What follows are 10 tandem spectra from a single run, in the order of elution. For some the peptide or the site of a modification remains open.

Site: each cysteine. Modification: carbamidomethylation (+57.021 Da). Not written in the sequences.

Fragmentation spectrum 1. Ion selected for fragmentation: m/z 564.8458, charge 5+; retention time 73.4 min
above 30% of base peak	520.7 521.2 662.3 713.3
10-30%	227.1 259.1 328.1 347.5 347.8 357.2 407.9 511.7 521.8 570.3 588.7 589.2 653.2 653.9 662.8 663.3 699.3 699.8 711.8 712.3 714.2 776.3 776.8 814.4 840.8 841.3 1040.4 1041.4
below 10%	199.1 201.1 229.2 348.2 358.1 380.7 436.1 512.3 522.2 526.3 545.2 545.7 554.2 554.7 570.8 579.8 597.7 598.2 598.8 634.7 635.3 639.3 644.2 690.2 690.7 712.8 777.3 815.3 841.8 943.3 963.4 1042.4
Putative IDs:
- EHHPEEGFSGSEVEEVPETPCGSHR picked at isotope +1 | 90%
Share of listed intensity explained: 47% | Neutral mass: 2819.193 Da (M+1 peak)
What each peak is:
357.2 y6++
407.9 y7++
520.7 y9++
554.2 b10++
570.3 y10++
597.7 b11++
634.7 y11++
653.2 b12-H2O++
662.3 b12++
699.3 y12++
711.8 b13++
713.3 y6
714.2 y6 13C
776.3 b14++
814.4 y7
815.3 y7 13C
841.3 b15++
943.3 y8
963.4 b8
1040.4 y9
1041.4 y9 13C

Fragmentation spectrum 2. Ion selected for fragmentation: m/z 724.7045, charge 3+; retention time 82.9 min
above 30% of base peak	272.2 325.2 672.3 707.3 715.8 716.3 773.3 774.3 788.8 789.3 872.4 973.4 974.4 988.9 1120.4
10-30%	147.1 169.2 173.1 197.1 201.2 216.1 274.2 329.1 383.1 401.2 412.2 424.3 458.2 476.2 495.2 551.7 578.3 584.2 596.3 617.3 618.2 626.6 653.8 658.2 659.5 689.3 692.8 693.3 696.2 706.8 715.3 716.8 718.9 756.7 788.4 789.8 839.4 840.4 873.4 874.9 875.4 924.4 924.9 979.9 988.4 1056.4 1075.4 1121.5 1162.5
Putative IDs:
- PVQVATPM[Oxidation]VASSEAVAAEKDR | 95%
Share of listed intensity explained: 29% | Neutral mass: 2171.092 Da
What each peak is:
169.2 a2
197.1 b2
274.2 y4++
325.2 b3
401.2 y3-NH3
424.3 b4
495.2 b5
596.3 b6
617.3 y12++
618.2 y5
659.5 y19+++
689.3 y6
692.8 b14++ or y20+++
718.9 p-H2O+++
788.4 y7
788.8 y15++
839.4 y16++
875.4 y17++
924.9 y18++
988.9 y19++
1075.4 y10
1162.5 y11

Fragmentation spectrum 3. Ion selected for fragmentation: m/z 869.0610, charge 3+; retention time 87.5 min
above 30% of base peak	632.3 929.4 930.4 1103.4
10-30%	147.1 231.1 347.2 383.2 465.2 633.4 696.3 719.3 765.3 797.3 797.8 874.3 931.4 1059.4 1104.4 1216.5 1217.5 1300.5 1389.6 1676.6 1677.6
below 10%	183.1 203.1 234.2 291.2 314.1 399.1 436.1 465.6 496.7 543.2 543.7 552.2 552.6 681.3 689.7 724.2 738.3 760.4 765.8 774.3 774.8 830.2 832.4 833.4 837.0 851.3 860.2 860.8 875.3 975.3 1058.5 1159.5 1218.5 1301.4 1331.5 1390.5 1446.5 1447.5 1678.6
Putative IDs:
- TEEDRENTQIDDTEPLSPVSN[Deamidated]SK | 95%
Share of listed intensity explained: 64% | Neutral mass: 2604.161 Da
What each peak is:
147.1 y1
203.1 a2
231.1 b2
234.2 y2
436.1 y4
465.2 y9++
552.2 b9++
632.3 y6
633.4 y6 13C
719.3 y7
724.2 b12++
760.4 b6
765.3 b13-H2O++
774.8 b13++
832.4 y8
874.3 b7
875.3 b7 13C
929.4 y9
930.4 y9 13C
975.3 b8
1058.5 y10
1103.4 b9
1104.4 b9 13C
1159.5 y11
1216.5 b10
1217.5 b10 13C
1331.5 b11
1389.6 y13
1390.5 y13 13C
1446.5 b12
1447.5 b12 13C
1676.6 b14
1677.6 b14 13C

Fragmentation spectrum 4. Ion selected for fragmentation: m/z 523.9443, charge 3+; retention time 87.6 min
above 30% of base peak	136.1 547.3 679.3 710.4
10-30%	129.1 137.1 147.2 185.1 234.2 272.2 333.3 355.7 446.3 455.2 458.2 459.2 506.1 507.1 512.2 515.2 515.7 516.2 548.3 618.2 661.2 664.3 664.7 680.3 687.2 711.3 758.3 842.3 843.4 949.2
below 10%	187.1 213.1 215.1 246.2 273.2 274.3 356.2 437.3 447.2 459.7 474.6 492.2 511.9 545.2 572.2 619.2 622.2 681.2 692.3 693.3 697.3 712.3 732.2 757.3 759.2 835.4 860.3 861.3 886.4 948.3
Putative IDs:
- EIKPN[Deamidated]GGYYTLVSK | 90%
Share of listed intensity explained: 49% | Neutral mass: 1568.811 Da
What each peak is:
129.1 y1-H2O
136.1 imm. Y
147.2 y1
215.1 a2
234.2 y2
274.3 y5++
333.3 y3
355.7 y6++
437.3 y7++
446.3 y4
447.2 y4 13C
512.2 b9++
547.3 y5
548.3 y5 13C
664.3 y12++
679.3 b7-H2O
697.3 b7
710.4 y6
711.3 y6 13C
860.3 b8

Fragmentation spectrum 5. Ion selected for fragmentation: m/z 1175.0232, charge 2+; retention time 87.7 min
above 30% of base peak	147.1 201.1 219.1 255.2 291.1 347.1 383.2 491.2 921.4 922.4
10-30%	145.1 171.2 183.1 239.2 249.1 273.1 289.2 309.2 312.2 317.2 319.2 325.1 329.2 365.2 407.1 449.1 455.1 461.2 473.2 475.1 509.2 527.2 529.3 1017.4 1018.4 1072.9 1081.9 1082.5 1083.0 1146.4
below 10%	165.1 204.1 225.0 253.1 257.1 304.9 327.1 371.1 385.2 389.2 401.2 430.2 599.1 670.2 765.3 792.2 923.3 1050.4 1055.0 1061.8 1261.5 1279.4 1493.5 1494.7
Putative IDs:
- SVPVDSAEAQSGGM[Oxidation]PEETLEN[Deamidated]GK | 60%
- something else | 40%
Neutral mass: 2348.032 Da
What each peak is:
147.1 y1
204.1 y2
319.2 y3
365.2 b4-H2O
383.2 b4
430.2 y4-H2O
1017.4 y9
1018.4 y9 13C
1081.9 y21++
1261.5 y12-NH3
1493.5 y14
1494.7 y14 13C

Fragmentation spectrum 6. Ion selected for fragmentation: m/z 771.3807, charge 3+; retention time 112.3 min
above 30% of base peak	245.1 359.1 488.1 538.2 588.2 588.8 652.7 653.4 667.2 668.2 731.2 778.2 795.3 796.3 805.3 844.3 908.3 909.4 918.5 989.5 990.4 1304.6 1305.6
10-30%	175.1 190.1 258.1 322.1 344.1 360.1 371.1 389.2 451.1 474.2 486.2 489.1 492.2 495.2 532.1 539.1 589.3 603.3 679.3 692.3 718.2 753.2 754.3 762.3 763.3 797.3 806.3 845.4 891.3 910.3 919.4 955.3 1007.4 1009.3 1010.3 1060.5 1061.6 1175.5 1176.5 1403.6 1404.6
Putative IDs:
- SLPHQEILAADEVLQESEM[Oxidation]R picked at isotope +1 | 99%
Share of listed intensity explained: 57% | Neutral mass: 2311.120 Da (M+1 peak)
What each peak is:
175.1 y1
322.1 y2
451.1 y3
495.2 b9++
538.2 y4
539.1 y4 13C
588.2 b11++
652.7 b12++
667.2 y5
668.2 y5 13C
692.3 b6
754.3 y13++
778.2 y6-NH3
795.3 y6
796.3 y6 13C
805.3 b7
806.3 b7 13C
891.3 y7-NH3
908.3 y7
909.4 y7 13C
918.5 b8
919.4 b8 13C
989.5 b9
990.4 b9 13C
1007.4 y8
1175.5 b11
1176.5 b11 13C
1304.6 b12
1305.6 b12 13C
1403.6 b13

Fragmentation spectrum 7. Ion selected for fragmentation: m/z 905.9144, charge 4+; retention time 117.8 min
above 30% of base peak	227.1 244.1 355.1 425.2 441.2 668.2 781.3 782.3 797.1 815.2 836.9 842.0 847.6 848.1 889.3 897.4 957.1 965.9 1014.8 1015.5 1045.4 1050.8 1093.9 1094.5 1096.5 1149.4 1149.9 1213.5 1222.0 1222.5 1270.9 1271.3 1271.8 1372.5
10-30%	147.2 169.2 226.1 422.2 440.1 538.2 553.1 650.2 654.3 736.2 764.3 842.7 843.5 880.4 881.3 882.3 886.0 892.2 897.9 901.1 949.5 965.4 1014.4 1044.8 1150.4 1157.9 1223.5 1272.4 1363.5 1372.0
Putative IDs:
- ENPVLDIVSNPEQSAVEQGDS[Phospho]NSSFNEHLKEK | 55%
- ENPVLDIVSNPEQSAVEQGDSNSS[Phospho]FNEHLKEK | 10%
- ENPVLDIVSNPEQSAVEQGDSNS[Phospho]SFNEHLKEK | 5%
- something else | 30%
The doubt is over which residue is modified.
Neutral mass: 3619.628 Da
What each peak is under the best match:
147.2 y1
226.1 b2-H2O
244.1 b2
422.2 b4-H2O
440.1 b4
553.1 b5
650.2 b6-H2O
654.3 y5
668.2 b6
764.3 b7-NH3
781.3 b7
782.3 b7 13C
815.2 y21+++
880.4 b8
897.4 y7
949.5 b9-H2O
1014.8 y17++
1094.5 y29+++
1157.9 y20++
1222.0 y21++
1270.9 y22++

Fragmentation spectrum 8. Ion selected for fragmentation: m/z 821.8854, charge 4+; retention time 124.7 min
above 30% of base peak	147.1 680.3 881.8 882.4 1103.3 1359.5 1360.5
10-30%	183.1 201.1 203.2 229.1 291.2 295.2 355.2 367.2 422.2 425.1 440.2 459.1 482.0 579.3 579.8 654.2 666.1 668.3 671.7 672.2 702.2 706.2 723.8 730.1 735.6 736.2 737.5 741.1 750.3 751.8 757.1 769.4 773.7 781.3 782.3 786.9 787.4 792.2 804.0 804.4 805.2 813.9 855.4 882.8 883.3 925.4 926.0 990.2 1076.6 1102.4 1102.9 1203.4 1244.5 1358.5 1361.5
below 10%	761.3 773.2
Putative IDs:
- ENPVLDIVSNPEQSAVEQGDSN[Deamidated]SSFNEHLK | 55%
- ENPVLDIVSNPEQSAVEQGDSNSSFN[Deamidated]EHLK | 15%
- ENPVLDIVSNPEQSAVEQ[Deamidated]GDSNSSFNEHLK | 5%
- something else | 25%
The doubt is over which residue is modified.
Neutral mass: 3283.512 Da
What each peak is under the best match:
147.1 y1
422.2 b4-H2O
440.2 b4
668.3 b6
735.6 y20+++
769.4 y6-H2O
781.3 b7
782.3 b7 13C
787.4 y6
881.8 y16++
925.4 y17++
1076.6 y9
1102.9 y20++
1203.4 y22++

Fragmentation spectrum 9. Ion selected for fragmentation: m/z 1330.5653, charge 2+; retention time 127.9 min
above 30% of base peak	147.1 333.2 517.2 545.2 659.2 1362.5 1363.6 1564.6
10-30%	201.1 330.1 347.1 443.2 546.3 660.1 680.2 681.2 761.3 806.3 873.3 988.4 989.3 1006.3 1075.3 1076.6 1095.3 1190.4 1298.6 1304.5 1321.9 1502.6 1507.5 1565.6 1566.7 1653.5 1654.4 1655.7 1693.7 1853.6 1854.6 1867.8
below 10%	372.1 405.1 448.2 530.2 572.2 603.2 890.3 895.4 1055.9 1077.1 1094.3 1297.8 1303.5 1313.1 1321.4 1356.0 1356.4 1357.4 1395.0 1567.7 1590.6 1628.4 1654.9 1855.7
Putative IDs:
- AEELESFCEGGM[Oxidation]LDSDTLNPDWK picked at isotope +1 | 99%
Share of listed intensity explained: 54% | Neutral mass: 2659.116 Da (M+1 peak)
What each peak is:
147.1 y1
201.1 b2
330.1 b3
333.2 y2
443.2 b4
448.2 y3
545.2 y4
546.3 y4 13C
572.2 b5
659.2 y5 or b6
806.3 b7
873.3 y7
988.4 y8
1075.3 y9
1077.1 b9-H2O
1095.3 b9
1190.4 y10
1303.5 y11
1356.4 b12
1507.5 y13
1564.6 y14
1565.6 y14 13C
1653.5 b15-H2O
1654.4 b15-H2O 13C
1693.7 y15
1853.6 y16
1854.6 y16 13C

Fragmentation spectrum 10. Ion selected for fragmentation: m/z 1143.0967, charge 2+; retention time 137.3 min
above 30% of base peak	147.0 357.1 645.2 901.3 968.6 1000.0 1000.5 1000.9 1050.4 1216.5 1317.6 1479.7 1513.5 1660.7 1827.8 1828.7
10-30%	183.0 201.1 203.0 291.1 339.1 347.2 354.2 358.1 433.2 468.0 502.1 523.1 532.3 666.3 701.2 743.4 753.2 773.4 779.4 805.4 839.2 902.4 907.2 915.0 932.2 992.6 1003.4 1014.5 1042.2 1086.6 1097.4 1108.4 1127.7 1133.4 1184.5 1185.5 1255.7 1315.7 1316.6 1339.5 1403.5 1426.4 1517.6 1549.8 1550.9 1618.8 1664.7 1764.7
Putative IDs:
- ALTPLQEEM[Oxidation]AGLLQQIEVER picked at isotope +1 | 99%
Share of listed intensity explained: 26% | Neutral mass: 2284.179 Da (M+1 peak)
What each peak is:
532.3 y4
645.2 y5
753.2 b7
773.4 y6
901.3 y7
902.4 y7 13C
1000.5 y17++
1014.5 y8
1050.4 y18++
1127.7 y9
1133.4 p-H2O++
1184.5 y10
1185.5 y10 13C
1255.7 y11
1660.7 y14

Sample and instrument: Organism(s): Mus musculus. The peptides result from digestion with trypsin. Instrument and fragmentation method: Orbitrap Fusion Lumos, HCD. Fragment tolerance: 0.5 m/z.